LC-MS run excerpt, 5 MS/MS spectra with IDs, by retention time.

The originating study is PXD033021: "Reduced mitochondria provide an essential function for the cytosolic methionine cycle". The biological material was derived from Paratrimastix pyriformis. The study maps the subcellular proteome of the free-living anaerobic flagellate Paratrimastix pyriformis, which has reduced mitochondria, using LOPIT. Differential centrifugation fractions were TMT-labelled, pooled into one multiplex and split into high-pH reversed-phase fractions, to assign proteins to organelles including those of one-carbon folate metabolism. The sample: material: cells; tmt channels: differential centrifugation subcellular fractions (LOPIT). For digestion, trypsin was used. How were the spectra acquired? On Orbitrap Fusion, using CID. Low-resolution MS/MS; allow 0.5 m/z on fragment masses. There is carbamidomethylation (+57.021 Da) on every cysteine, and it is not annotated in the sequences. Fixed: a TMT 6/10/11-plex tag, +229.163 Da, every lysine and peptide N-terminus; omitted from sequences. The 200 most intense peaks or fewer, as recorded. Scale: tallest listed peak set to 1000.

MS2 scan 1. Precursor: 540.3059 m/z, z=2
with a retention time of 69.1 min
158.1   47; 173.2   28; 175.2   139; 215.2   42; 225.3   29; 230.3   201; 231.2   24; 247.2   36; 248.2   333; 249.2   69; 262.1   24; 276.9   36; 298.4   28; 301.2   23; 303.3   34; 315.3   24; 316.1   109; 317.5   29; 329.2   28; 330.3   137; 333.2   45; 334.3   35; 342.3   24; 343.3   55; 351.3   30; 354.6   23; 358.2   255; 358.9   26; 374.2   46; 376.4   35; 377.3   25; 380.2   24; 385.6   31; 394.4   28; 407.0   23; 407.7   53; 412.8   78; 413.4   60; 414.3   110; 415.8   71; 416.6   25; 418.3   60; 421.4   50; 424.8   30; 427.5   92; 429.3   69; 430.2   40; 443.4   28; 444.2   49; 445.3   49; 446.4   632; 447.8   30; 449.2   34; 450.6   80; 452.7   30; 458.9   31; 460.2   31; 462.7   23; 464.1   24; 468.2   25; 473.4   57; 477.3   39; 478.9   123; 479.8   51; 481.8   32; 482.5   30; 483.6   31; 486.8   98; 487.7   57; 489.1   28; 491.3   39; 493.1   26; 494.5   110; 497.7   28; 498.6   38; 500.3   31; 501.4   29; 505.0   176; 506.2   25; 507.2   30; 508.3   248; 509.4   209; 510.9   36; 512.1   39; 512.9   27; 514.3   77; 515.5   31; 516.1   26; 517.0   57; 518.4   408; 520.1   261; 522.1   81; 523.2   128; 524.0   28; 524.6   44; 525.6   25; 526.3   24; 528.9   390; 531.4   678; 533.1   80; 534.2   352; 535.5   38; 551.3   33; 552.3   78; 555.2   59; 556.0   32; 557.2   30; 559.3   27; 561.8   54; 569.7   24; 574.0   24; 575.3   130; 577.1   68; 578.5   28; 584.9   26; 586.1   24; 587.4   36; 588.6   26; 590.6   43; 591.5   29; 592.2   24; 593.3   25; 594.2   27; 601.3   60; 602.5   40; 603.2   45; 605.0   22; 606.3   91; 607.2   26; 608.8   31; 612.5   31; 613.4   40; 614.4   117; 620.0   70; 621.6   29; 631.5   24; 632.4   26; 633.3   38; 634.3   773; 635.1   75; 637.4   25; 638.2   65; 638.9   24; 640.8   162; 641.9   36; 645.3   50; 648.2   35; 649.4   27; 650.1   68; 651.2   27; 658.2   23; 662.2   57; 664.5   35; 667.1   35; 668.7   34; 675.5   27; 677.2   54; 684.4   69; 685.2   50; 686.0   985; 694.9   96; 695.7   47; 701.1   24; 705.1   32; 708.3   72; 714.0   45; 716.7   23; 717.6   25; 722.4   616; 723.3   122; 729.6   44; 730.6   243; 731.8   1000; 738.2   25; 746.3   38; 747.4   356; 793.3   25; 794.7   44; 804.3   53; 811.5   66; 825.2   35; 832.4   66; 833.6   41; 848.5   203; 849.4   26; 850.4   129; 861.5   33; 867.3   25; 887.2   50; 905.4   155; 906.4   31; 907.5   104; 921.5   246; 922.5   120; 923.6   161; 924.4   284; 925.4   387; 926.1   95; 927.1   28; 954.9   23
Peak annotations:
mz,ion
634.3,b3
531.4,parent-H2O^2+
446.4,y4
722.4,y6
747.4,b4
358.2,b1
848.5,b5
905.4,b6
175.2,y1
330.3,a1
575.3,y5
723.3,y6 M+1
316.1,y3-NH3
606.3,a3
635.1,b3 M+1
333.2,y3
477.3,a2
906.4,b6 M+1
849.4,b5 M+1
Leading candidate: QFEITGR
ID confidence: firm

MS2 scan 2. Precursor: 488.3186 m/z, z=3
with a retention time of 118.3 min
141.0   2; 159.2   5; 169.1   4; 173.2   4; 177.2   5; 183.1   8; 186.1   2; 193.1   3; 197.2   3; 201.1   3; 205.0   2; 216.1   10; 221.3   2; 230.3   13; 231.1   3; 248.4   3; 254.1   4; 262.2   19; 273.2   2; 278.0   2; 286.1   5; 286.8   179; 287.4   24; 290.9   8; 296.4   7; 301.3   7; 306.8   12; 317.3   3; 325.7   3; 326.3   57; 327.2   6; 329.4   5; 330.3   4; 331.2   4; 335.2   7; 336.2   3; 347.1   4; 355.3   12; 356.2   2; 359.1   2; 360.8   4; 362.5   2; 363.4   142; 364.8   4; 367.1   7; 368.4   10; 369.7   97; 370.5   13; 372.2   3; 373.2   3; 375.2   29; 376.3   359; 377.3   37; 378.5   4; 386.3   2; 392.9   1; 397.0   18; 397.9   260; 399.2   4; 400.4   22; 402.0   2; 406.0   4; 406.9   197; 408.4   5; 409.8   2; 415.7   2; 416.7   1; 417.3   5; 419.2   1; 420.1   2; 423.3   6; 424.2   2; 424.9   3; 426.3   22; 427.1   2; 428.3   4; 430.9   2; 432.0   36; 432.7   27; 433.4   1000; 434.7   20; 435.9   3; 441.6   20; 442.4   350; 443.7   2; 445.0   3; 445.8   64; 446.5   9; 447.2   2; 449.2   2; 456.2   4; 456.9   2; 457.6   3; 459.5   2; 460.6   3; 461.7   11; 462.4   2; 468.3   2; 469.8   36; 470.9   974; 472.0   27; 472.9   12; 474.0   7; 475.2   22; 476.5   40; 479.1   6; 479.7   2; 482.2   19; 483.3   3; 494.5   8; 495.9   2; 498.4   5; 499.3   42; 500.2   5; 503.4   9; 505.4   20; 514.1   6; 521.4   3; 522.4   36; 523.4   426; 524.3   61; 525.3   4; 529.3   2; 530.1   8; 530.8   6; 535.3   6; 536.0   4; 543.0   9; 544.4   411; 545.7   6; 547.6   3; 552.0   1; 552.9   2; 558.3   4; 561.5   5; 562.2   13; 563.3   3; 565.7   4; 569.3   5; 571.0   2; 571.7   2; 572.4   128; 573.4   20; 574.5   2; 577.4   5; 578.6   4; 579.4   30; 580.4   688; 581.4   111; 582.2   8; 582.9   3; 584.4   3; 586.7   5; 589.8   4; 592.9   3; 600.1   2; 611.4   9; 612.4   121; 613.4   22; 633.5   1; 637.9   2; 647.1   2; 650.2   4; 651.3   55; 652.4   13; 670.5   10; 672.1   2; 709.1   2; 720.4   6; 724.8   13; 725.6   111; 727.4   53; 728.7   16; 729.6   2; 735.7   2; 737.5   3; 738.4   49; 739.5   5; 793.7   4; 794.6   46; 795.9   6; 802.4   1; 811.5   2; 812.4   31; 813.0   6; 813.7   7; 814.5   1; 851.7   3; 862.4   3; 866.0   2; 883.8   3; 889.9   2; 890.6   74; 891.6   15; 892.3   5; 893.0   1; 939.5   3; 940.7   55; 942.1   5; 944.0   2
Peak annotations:
mz,ion
433.4,b7-H2O^2+
470.9,b8^2+
580.4,y3
523.4,y2
544.4,b9^2+
376.3,y1
442.4,b7^2+
397.9,b6-H2O^2+
406.9,b6^2+
363.4,b5^2+
612.4,b4
581.4,y3 M+1
725.6,b5
369.7,y5^2+
524.3,y2 M+1
326.3,y4^2+
651.3,y4
940.7,b8
738.4,y5
794.6,b6-H2O
499.3,b3
377.3,y1 M+1
812.4,b6
400.4,b2
613.4,b4 M+1
426.3,y6^2+
505.4,y2-H2O
652.4,y4 M+1
739.5,y5 M+1
500.2,b3 M+1
Leading candidate: AVVIISAGFK
ID confidence: firm

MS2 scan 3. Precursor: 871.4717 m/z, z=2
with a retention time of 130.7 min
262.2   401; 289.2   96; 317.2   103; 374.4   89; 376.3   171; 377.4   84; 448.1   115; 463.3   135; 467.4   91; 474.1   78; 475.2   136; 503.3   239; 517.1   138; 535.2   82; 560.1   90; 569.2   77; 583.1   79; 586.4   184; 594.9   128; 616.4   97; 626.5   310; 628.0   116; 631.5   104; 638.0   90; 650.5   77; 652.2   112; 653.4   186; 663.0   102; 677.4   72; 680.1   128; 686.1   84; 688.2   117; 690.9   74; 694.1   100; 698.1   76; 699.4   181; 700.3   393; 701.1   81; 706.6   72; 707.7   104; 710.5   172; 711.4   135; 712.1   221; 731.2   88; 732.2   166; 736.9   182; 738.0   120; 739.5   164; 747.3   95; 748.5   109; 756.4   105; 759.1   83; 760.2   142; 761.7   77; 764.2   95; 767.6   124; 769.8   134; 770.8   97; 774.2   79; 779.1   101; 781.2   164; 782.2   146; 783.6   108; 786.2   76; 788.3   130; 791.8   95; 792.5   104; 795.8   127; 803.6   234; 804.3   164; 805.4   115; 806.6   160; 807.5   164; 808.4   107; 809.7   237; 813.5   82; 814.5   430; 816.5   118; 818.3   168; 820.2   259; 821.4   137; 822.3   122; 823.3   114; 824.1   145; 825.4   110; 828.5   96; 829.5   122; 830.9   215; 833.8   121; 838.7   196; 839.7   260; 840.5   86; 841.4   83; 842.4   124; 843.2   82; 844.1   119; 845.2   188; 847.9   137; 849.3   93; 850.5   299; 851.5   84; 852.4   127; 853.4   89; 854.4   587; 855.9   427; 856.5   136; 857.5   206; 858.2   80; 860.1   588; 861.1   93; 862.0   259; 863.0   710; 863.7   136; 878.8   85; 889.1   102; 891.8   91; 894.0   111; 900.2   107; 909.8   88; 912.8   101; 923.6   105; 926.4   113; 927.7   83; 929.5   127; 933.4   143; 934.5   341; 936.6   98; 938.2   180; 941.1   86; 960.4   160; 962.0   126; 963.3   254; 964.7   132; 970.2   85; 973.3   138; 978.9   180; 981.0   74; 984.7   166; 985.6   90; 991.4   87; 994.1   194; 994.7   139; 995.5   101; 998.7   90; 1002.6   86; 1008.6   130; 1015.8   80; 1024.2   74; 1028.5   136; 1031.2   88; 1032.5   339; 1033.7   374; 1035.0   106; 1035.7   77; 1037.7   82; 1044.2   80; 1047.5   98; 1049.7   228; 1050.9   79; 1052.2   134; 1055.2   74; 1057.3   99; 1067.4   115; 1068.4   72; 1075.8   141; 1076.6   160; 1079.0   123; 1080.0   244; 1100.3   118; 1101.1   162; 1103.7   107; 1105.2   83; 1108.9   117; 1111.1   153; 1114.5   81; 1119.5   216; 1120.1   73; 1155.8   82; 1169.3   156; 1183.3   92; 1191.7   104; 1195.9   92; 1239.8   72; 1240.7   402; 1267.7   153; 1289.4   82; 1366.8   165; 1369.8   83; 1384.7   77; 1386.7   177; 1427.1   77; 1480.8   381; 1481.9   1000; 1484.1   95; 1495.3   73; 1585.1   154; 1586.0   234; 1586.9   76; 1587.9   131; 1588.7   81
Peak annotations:
mz,ion
262.2,y2
1480.8,b12
1032.5,b8
503.3,b3
710.5,y6
475.2,a3
792.5,a6 or y7-NH3
317.2,b1
289.2,a1
374.4,b2
583.1,y10-H2O^2+
1239.8,y11
Leading candidate: SGEGFLLVYAVDSR
ID confidence: good

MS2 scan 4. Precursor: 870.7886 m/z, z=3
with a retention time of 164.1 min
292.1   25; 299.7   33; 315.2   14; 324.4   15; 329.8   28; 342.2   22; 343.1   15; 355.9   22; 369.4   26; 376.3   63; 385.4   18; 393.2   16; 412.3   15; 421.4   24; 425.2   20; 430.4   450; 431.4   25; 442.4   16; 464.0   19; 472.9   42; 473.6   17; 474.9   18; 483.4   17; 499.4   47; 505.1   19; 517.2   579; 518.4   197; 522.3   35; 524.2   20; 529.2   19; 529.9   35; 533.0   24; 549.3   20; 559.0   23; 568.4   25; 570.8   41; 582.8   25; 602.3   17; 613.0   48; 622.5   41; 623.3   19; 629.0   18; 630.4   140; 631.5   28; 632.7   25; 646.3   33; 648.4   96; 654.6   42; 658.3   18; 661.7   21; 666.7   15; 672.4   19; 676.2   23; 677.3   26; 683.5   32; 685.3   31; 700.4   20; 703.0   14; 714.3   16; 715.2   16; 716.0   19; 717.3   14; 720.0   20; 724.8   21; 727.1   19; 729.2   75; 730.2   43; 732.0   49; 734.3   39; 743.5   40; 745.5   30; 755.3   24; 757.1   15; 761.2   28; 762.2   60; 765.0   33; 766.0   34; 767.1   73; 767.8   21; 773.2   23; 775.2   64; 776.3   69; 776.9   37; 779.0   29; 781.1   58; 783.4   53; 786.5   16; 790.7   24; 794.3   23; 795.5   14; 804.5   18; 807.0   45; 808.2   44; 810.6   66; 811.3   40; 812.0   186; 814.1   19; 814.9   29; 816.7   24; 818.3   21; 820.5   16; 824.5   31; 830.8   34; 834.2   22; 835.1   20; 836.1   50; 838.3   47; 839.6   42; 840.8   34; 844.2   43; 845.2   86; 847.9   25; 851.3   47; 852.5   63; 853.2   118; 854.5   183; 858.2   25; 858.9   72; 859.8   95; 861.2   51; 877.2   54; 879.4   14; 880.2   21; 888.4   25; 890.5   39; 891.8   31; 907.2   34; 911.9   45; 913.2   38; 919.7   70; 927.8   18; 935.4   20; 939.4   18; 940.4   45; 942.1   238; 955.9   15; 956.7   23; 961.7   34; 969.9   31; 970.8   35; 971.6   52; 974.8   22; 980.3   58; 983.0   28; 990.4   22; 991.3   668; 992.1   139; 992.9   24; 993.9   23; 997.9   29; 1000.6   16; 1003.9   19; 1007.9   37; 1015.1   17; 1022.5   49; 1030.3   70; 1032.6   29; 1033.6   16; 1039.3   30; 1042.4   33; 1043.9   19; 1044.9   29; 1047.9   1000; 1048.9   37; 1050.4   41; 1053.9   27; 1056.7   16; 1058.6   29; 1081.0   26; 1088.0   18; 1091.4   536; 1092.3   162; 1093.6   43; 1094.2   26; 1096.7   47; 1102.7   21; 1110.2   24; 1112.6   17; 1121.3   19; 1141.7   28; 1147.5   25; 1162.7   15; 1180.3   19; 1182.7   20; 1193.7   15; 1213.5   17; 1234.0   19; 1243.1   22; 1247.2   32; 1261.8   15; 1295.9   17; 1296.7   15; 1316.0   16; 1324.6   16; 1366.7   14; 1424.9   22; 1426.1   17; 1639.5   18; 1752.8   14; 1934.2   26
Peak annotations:
mz,ion
1047.9,b17^2+
991.3,b16^2+
517.2,y5
1091.4,b18^2+
430.4,y4
518.4,y5 M+1
630.4,y6
648.4,b9^2+
971.6,y9
1093.6,b7
631.5,y6 M+1
431.4,y4 M+1
Leading candidate: IVCYDVNMAATTALEVISPTGR
ID confidence: good

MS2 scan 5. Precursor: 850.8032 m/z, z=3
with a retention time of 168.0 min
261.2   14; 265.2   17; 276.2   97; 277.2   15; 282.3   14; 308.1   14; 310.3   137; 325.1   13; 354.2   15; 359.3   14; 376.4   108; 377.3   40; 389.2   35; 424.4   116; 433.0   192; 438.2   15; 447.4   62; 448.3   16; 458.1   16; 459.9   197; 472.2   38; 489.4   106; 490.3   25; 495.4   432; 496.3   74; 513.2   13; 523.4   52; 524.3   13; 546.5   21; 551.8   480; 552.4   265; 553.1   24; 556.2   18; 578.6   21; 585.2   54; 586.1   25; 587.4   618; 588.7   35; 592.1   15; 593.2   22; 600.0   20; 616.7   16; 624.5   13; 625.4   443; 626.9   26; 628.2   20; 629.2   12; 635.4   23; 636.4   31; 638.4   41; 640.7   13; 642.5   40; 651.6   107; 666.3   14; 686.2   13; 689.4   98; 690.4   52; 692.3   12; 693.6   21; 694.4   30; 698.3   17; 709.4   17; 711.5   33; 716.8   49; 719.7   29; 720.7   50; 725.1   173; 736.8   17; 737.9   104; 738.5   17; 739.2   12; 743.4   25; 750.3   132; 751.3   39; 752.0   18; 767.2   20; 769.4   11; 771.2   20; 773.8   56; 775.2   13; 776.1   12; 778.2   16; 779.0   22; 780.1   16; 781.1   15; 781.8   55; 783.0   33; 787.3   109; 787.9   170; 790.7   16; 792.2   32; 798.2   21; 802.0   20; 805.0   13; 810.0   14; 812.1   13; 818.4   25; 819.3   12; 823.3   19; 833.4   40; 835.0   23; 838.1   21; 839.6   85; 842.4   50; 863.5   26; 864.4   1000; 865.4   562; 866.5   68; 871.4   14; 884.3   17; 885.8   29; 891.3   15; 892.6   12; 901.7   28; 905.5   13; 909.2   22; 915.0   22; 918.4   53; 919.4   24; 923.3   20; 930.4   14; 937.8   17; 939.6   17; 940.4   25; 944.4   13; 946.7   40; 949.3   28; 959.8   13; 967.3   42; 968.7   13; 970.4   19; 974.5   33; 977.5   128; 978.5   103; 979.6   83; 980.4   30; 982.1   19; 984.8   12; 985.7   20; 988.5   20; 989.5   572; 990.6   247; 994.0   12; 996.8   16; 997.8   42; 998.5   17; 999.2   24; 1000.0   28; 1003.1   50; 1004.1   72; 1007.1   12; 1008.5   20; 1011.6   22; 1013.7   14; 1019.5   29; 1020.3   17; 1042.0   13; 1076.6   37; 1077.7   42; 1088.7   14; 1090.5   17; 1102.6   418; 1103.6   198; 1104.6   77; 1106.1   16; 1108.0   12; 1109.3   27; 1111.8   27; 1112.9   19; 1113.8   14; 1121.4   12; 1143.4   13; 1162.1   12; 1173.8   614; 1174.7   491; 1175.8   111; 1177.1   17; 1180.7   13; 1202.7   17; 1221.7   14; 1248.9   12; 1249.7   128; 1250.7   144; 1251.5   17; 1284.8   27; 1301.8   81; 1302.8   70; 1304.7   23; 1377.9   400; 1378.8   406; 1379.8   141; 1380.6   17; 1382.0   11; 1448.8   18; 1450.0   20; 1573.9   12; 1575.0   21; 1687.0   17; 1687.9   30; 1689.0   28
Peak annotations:
mz,ion
864.4,y5
587.4,y8^2+
1173.8,y8
989.5,b7
865.4,y5 M+1
1174.7,y8 M+1
551.8,b8^2+
625.4,b9^2+
495.4,b7^2+
1102.6,b8
1378.8,b10 M+1
1377.9,b10
990.6,b7 M+1
1103.6,b8 M+1
459.9,b6^2+
433.0,y5^2+
725.1,y10^2+
750.3,b4
1249.7,b9
977.5,y6
424.4,b5^2+
787.3,b12^2+
376.4,y1
651.6,y9^2+
489.4,y6^2+
737.9,b11^2+
689.4,b10^2+
1301.8,y9
1302.8,y9 M+1
918.4,b6
523.4,y2
638.4,y3
751.3,b4 M+1
472.2,b2
1076.6,y7
919.4,b6 M+1
635.4,b3
524.3,y2 M+1
Leading candidate: ELYDPAAIFQPVLPEDFK
ID confidence: firm